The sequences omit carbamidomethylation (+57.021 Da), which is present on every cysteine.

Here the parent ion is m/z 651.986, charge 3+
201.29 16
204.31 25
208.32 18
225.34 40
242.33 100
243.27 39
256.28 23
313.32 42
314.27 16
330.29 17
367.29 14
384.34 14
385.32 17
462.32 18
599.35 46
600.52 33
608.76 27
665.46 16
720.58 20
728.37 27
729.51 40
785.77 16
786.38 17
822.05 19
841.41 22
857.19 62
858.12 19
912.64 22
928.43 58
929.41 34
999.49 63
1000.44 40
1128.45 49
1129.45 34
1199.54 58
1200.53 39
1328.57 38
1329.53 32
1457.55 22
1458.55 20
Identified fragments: b2 242.33; y9 999.49; y16^2 857.19; y8 928.43; y11 1199.54; y10 1128.45; y5 599.35; b3 313.32; y9 13C 1000.44; y13^2 729.51; y11 13C 1200.53; y12 1328.57; y10 13C 1129.45; y8 13C 929.41; y12 13C 1329.53; y6 728.37; y2 204.31; y7 841.41; y13 1457.55; y13-18^2 720.58; y13 13C 1458.55; y4 462.32; y14^2 785.77; b4 384.34; b4-17 367.29
Interpretation: LQAALEEAEASLEHEEGK
Conf.: 50%
Other contenders: IQAALEEAEASLEHEEGK, 50%
Neutral mass: 1952.936 Da

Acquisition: Sample species: Homo sapiens. Proteolysis: trypsin. Instrument = Orbitrap Fusion Lumos; fragmentation = HCD. Fragment m/z values are accurate only to about 0.5.